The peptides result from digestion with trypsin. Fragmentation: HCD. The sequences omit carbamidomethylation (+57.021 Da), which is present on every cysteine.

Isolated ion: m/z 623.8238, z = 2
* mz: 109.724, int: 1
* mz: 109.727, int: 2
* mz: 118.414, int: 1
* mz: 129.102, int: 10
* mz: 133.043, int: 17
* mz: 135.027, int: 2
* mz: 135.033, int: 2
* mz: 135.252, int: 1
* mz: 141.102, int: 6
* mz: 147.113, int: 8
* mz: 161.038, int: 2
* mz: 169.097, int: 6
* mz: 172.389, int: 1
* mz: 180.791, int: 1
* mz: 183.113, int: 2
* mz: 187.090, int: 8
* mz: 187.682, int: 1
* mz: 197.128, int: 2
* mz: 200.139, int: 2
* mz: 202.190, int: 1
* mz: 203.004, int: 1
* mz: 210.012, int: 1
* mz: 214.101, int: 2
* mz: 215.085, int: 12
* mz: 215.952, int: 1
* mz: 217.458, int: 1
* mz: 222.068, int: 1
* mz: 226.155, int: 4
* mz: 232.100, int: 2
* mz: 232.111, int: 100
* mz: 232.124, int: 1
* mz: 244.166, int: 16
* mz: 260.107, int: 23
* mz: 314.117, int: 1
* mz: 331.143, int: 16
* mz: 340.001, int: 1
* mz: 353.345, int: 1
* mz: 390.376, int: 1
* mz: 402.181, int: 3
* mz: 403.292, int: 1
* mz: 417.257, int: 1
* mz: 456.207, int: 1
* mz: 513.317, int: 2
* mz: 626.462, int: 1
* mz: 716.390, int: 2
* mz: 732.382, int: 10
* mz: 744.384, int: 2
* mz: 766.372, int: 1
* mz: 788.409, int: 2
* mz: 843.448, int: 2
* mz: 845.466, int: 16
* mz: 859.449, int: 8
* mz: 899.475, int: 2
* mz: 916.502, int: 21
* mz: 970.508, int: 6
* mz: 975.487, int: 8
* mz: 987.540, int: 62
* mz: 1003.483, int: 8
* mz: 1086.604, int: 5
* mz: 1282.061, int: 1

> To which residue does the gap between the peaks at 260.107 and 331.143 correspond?
Gap of 71.036 observed, consistent with residue mass 71.037 for alanine (A).

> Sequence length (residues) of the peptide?
Residues: 11.

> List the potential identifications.
CVAALTRACPK
Certainty: 0.99

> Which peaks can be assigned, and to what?
a2 (232.11) | y9 (987.54) | b2 (260.11) | y8 (916.50) | a1 (133.04) | y2 (244.17) | b3 (331.14) | y7 (845.47) | y6 (732.38) | y1-H2O (129.10) | y1 (147.11) | b9 (1003.48) | a9 (975.49) | y9-NH3 (970.51) | y10 (1086.60) | y2-H2O (226.16) | b4 (402.18) | y8-NH3 (899.48) | b8 (843.45)

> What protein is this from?
Cullin-associated NEDD8-dissociated protein 1 (Cand1, Q6ZQ38), residues 802 to 812.

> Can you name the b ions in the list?
b2, b3, b4, b8 and b9.

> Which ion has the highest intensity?
The peak at m/z 232.111 is assigned to a2, which represents the first 2 residues (CV), charge 1+, minus CO.